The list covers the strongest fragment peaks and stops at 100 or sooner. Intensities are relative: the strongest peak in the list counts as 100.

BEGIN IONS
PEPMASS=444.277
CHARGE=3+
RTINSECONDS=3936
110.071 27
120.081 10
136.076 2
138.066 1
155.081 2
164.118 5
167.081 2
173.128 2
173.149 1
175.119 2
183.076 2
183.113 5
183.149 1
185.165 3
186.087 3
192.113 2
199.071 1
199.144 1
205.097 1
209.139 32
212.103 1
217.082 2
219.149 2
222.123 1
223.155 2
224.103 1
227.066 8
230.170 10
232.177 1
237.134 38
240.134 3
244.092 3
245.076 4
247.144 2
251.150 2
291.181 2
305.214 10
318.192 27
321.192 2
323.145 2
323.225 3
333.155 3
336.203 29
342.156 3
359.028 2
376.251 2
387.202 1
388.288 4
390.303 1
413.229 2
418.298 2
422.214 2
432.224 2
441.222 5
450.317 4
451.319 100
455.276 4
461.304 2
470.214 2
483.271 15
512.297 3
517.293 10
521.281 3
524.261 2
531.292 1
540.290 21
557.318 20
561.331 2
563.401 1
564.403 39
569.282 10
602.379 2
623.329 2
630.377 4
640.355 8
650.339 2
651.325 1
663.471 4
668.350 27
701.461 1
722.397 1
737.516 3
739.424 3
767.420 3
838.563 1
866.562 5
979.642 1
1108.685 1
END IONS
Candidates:
  HVVFGQVIK[+304.2071], 99%
Calculated monoisotopic mass: 1329.8093 Da
Share of listed intensity explained: 70%
Cleavages seen: 7 of 8
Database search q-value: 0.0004
Neutral mass: 1329.809 Da
Identified fragments: [(110.07, "imm H"), (120.08, "imm F"), (186.09, "int(GQ)"), (199.14, "int(VV)"), (205.10, "int(FG)"), (209.14, "a_2"), (219.15, "int(VF-CO)"), (237.13, "b_2"), (247.14, "int(VF)"), (305.21, "cleaved tag"), (318.19, "b_3-H2O"), (333.16, "int(FGQ)"), (336.20, "b_3"), (432.22, "int(VFGQ)"), (451.32, "y_1"), (455.28, "a_4"), (483.27, "b_4"), (512.30, "a_5"), (540.29, "b_5"), (564.40, "y_2"), (640.36, "a_6"), (650.34, "b_6-H2O"), (651.33, "b_6-NH3"), (663.47, "y_3"), (668.35, "b_6"), (739.42, "a_7"), (767.42, "b_7")]

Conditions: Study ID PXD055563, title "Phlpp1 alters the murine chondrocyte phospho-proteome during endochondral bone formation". The analysed material came from Mus musculus. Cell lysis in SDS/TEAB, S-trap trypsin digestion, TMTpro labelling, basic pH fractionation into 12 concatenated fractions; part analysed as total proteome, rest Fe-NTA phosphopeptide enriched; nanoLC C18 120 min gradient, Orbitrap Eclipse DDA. Conditions of this sample: material: chondrocytes; extract: total protein (unenriched); fraction: 10. Digested with trypsin.